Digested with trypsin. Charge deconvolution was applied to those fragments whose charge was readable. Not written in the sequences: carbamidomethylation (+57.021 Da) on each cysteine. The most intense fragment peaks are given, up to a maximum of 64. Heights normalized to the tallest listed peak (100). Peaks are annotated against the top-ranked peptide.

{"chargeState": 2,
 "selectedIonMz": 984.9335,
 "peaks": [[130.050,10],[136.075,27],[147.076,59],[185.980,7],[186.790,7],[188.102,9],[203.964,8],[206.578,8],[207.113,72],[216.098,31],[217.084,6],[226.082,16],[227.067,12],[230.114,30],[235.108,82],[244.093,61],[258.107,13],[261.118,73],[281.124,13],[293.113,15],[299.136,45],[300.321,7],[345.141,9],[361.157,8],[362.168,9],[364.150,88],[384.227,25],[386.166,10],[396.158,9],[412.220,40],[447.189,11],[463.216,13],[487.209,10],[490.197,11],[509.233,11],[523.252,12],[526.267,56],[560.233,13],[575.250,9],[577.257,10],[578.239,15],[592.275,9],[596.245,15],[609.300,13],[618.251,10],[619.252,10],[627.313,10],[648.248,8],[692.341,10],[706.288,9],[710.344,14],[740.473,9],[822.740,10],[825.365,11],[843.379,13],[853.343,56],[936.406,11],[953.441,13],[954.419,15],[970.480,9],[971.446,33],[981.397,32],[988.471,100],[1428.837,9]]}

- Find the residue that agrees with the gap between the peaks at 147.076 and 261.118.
  Gap: 114.042 | Match: asparagine (N) | Residue mass: 114.043

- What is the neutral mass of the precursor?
  Evaluating 2 × (m/z − 1.00728) gives 1967.852 Da.

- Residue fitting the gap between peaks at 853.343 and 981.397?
  That is a gap of 128.054, so it matches glutamine (Q) (residue mass 128.059).

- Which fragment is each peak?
  y1 +Q = 147.076, y2 +N = 261.118, y3 +T = 362.168, y4 +T = 463.216, y5 +N = 577.257, y9 = 988.471, b2 +AY = 235.108, b3 +E = 364.150, b5 +MT = 596.245, b7 +QE = 853.343, b8 +Q = 981.397, y1-NH3 = 130.050, y2-NH3 = 244.093, y3-NH3 = 345.141, y5-NH3 = 560.233, y9-NH3 = 971.446, b6-H2O = 706.288, a2 = 207.113, NT-CO internal = 188.102, NT internal = 216.098, TQ internal = 230.114, QE internal = 258.107, PSN-H2O internal = 281.124, YE internal = 293.113, PSN internal = 299.136, MTQ internal = 361.157, QEQ internal = 386.166, PSNI internal = 412.220, EMTQ internal = 490.197, PSNIN internal = 526.267, PSNINT internal = 627.313, immonium Y = 136.075

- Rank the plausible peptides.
  AYEMTQEQPSNINTTNQ
Chance of being right: 99%

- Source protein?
  Biogenesis of lysosome-related organelles complex 1 subunit 1 (LOC113499035, A0A7E5W3F7, Trichoplusia ni), residues 115 to 131.

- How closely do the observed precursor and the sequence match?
  Calc. m/z 984.9338, error -0.3 ppm.